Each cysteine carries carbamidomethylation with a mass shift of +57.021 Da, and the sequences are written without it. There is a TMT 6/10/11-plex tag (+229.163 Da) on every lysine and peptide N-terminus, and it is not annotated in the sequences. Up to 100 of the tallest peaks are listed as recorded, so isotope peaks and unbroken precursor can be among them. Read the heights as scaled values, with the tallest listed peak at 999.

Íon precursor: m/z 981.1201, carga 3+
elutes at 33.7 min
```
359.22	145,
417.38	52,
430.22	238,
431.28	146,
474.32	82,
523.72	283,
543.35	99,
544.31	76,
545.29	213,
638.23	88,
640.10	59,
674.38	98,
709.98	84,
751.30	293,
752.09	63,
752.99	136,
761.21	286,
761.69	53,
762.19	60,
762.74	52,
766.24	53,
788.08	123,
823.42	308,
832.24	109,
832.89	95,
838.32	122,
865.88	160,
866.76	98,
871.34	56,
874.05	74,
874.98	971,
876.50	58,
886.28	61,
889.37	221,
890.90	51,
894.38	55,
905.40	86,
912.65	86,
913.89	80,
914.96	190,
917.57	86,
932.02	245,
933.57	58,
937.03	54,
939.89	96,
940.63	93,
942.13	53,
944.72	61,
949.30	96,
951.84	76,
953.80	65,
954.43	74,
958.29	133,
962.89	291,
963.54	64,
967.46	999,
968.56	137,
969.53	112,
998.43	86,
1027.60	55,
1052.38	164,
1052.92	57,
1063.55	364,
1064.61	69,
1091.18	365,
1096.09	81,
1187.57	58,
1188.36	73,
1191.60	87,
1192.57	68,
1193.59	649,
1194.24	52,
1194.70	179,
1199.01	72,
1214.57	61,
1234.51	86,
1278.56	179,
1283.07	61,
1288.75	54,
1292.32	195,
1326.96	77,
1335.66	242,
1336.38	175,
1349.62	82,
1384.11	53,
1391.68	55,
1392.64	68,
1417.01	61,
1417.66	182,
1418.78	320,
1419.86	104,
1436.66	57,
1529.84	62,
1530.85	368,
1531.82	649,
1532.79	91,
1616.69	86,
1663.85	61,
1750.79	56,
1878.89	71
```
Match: SYSALSEPEPQSSASQSSGASEADSPR
Confidence: 99%
Modified residues: only the fixed ones
Error: -1.3 ppm
Cleavages seen: 19 of 26
Source protein: Mediator of DNA damage checkpoint protein 1 (Mdc1, Q5PSV9)
Location: 1419-1445
Taxon: Mus musculus
Ion assignments:
y3	359.22
y4	474.32
y5	545.29
y6	674.38
y7	761.21
y9	889.37
y11	1063.55
y12	1191.60
y13	1278.56
y14	1349.62
y15	1436.66
y18++	874.98
y21++	1052.38
y22++	1096.09
b4	638.23
b5	751.30
b6	838.32
b7	967.46
b9	1193.59
b11	1418.78
b14	1663.85
b14++	832.89
b15	1750.79
b16	1878.89
b20++	1091.18
b22++	1199.01
b23++	1234.51
b24++	1292.32
b25++	1335.66
b26++	1384.11
y9-H2O	871.34
y18-H2O++	865.88
b13-H2O++	788.08
b14-H2O++	823.42
b24-H2O++	1283.07
y15-H2O++ or b11++	709.98
b16++ or y19++	939.89
b7 M+1	968.56
y12 M+1	1192.57
b11 M+1	1419.86

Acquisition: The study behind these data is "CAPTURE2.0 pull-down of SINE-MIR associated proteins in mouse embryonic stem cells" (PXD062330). Organism: Mus musculus. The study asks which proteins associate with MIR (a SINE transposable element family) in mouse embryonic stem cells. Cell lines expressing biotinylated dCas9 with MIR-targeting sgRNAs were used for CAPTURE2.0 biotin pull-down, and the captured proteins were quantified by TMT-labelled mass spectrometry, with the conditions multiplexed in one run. Recorded for this sample: strain: embryonic stem cells; material: cells; extract: CAPTURE2.0 biotin pull-down (biotinylated dCas9 with MIR-targeting sgRNAs). Digestion protease: trypsin. Precursors were fragmented using CID; instrument: Orbitrap Eclipse. Fragment m/z values are accurate only to about 0.5.